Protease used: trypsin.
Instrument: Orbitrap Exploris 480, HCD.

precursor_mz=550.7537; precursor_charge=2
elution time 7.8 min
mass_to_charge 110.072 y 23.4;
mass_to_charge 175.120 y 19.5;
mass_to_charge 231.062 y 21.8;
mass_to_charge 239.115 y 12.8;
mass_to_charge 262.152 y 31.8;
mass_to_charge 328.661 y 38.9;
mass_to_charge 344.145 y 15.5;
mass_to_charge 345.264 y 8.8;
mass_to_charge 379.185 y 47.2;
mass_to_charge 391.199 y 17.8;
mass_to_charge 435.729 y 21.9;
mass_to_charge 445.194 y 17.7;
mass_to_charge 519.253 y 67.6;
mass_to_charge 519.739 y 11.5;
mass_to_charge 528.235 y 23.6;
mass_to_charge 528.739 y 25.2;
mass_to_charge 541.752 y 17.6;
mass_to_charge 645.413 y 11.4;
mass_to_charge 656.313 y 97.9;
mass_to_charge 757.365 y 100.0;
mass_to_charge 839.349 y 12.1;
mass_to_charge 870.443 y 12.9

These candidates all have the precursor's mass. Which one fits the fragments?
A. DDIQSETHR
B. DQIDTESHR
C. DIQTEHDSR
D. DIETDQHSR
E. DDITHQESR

E. Matches (b and y ions) = 7 for A, 1 for B, 3 for C, 3 for D and 14 for E.

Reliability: high
Fragment assignments: y1 175.12, y2 262.15, y3 391.20, y4 519.25, y5 656.31, y5 2+ 328.66, y6 757.37, y6 2+ 379.19, y7 870.44, y7 2+ 435.73, b2 231.06, b3 344.15, b4 445.19, b7 839.35, p-H2O 2+ 541.75, internal TH 239.12, immonium H 110.07